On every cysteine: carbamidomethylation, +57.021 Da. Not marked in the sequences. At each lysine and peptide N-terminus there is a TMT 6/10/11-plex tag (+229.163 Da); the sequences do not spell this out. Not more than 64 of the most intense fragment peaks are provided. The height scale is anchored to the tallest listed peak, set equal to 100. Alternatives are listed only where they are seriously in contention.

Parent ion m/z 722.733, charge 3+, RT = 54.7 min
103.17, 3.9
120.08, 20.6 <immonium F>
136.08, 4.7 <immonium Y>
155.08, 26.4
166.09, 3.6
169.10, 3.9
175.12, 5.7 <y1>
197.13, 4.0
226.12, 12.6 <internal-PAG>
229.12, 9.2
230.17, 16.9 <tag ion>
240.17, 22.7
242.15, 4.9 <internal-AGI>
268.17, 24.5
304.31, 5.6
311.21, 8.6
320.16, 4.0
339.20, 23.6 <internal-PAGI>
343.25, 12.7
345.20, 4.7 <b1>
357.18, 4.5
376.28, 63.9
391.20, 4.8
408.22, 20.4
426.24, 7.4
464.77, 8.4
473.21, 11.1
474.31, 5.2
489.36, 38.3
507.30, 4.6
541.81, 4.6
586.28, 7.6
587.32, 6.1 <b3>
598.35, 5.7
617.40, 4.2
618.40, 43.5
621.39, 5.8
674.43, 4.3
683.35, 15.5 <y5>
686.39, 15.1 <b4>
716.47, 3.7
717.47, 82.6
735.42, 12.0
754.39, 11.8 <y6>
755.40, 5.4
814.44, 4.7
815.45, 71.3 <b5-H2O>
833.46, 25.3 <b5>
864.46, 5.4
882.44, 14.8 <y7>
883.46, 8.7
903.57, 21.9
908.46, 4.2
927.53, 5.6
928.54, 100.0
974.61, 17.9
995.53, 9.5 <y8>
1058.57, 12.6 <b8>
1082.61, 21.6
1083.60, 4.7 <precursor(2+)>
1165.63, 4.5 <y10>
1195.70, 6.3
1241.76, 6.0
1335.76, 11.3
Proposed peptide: N(deam)EIVFPAGILQAPFYTR
Certainty: 99%
Alternatives: none close
Modified residues: deamidation on N1
Bonds covered: 11 of 16
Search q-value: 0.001
From protein: Endothelin-converting enzyme 1 (Ece1, P42893)
Residues: 566-582
Species: Rattus norvegicus
Residues the ladder does not order: E2-I3, P6-A7, P13-T16

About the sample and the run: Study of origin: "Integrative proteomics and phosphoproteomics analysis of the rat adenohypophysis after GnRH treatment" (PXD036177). Origin (species): Rattus norvegicus. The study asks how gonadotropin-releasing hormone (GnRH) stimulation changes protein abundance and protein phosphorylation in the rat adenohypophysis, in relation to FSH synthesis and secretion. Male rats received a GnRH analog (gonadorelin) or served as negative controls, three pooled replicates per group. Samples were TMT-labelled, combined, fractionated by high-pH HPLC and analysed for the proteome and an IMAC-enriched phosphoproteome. Experimental condition: material: adenohypophysis; multiplexed conditions: negative control and GnRH (gonadorelin) treated. Protease: trypsin. Fragmentation was carried out by HCD, with Q Exactive HF as the instrument.